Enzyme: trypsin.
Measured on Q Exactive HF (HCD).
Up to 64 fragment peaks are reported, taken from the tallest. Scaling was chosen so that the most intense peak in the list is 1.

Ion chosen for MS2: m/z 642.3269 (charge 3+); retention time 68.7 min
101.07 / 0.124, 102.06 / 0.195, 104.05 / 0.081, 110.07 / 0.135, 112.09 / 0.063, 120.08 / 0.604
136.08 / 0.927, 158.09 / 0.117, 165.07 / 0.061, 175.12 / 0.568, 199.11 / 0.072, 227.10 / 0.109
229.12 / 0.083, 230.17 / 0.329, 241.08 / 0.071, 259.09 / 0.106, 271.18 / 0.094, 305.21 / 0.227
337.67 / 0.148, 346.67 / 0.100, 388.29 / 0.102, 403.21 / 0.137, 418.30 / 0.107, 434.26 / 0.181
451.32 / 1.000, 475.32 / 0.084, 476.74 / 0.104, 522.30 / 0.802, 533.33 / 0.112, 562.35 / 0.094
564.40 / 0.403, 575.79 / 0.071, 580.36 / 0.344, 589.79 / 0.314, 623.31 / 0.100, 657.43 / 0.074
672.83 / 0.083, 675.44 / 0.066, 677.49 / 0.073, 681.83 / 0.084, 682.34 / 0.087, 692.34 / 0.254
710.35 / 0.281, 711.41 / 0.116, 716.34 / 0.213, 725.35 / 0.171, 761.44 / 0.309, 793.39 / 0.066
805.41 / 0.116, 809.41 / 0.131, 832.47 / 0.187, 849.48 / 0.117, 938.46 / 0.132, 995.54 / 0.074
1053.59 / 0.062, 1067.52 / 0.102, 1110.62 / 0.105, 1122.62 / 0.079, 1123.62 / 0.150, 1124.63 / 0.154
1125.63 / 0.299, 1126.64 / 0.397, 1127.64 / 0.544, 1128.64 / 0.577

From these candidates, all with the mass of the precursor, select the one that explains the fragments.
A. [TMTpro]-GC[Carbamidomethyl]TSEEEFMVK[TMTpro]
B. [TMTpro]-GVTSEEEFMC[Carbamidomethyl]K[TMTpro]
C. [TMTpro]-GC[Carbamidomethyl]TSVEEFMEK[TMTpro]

C, namely [TMTpro]-GC[Carbamidomethyl]TSVEEFMEK[TMTpro]. The number of matched b and y ions is 3 for A, 2 for B and 7 for C.

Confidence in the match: 99%
Annotated peaks: 102.06: E immonium | 104.05: M immonium | 120.08: F immonium | 305.21: cleaved tag | 451.32: y1 | 562.35: y2-H2O | 580.36: y2 | 623.31: b3 | 692.34: b4-H2O | 710.35: b4 | 711.41: y3 | 809.41: b5 | 938.46: b6
Another precursor seems to contribute: [TMTpro]-EVLDAYLR, charge 2, m/z 641.87; its peaks: 175.12: y1 | 522.30: y4 | 533.33: b2 | 761.44: b4 | 832.47: b5 | 849.48: y7 | 995.54: b6